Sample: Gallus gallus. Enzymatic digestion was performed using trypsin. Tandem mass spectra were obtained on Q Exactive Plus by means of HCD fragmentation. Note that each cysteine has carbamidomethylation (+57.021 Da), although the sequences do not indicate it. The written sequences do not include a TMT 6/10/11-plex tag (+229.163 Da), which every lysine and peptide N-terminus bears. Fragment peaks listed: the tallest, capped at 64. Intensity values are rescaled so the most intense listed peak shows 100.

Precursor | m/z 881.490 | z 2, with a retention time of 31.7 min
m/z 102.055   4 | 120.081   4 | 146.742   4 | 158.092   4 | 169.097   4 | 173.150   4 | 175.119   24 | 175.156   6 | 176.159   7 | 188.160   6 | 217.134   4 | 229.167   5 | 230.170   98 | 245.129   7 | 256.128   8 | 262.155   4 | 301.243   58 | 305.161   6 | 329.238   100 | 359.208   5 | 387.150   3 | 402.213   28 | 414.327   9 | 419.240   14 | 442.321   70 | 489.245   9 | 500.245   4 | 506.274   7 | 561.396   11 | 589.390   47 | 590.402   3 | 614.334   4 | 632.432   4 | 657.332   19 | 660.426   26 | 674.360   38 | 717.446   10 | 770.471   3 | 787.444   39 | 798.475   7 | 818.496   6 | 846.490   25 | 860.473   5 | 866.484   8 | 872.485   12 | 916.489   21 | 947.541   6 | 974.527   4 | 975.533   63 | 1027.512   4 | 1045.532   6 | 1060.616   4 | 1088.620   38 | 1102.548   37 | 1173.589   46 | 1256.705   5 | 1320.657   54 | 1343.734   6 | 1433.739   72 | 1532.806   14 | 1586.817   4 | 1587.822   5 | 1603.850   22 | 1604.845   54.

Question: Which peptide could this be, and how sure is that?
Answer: VLFAGEEIPASPFR (confident, 99%)

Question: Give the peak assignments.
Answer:
102.055: imm. E
120.081: imm. F
158.092: y1-NH3
169.097: internal PA
175.119: y1
217.134: internal PF-CO
230.170: intact tag
245.129: internal PF
256.128: internal PAS
301.243: a1
305.161: y2-NH3
329.238: b1
387.150: internal AGEE
402.213: y3-NH3
414.327: a2
419.240: y3
442.321: b2
489.245: y4-NH3
500.245: internal PASPF
506.274: y4
561.396: a3
589.390: b3
632.432: a4
657.332: y6-NH3
660.426: b4
674.360: y6
717.446: b5
787.444: y7
818.496: a6
846.490: b6
872.485: prec-H2O^2
916.489: y8
947.541: a7
975.533: b7
1027.512: y9-H2O
1045.532: y9
1060.616: a8
1088.620: b8
1102.548: y10
1173.589: y11
1256.705: b10
1320.657: y12
1343.734: b11
1433.739: y13

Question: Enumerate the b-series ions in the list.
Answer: b1, b2, b3, b4, b5, b6, b7, b8, b10 and b11.

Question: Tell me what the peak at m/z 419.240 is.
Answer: The annotation at m/z 419.240 is y3, which stands for the last 3 residues (PFR), charge 1+.